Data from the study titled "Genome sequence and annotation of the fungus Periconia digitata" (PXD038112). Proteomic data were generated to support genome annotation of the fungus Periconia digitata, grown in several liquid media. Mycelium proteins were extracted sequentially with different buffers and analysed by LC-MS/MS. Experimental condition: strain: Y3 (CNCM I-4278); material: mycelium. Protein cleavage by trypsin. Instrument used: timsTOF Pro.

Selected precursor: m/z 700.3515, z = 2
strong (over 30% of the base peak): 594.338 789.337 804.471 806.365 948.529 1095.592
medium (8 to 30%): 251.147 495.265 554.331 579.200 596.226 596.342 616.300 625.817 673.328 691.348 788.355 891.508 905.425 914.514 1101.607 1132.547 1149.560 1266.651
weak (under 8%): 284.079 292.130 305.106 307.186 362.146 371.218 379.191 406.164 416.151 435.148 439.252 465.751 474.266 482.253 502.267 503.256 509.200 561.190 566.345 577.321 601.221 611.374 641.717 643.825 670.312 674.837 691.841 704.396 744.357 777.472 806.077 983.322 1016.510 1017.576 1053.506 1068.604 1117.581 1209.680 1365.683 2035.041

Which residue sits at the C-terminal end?
Aspartate, written D.

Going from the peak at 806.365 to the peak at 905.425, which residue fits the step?
Observed difference: 99.060. Matching residue: valine (V). Residue mass: 99.068.

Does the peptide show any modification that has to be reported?
No, nothing to report.

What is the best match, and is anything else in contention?
HIPFVPISGFNGD
Confidence: 0.99

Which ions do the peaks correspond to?
y8 806.37; b5 594.34; b9 948.53; y8-NH3 789.34; b7 804.47; b10 1095.59; int. PFVPI 554.33; b8 891.51; y6 596.23; b12 1266.65; y6-NH3 579.20; p-H2O++ 691.35; y11-NH3 1132.55; b2 251.15; y9 905.43; y8-H2O 788.36; b4 495.27; y11 1149.56; y5 509.20; int. SGF 292.13; p-NH3++ 691.84; a5 566.35; y3 305.11; y4-NH3 435.15

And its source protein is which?
Elongation factor 1-alpha (PDIGIT_LOCUS6893, A0A9W4XJF6), residues 185 to 197 (other genes whose proteins hold it: 1).

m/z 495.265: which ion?
The peak at m/z 495.265 is b4: the first 4 residues (HIPF), charge 1+.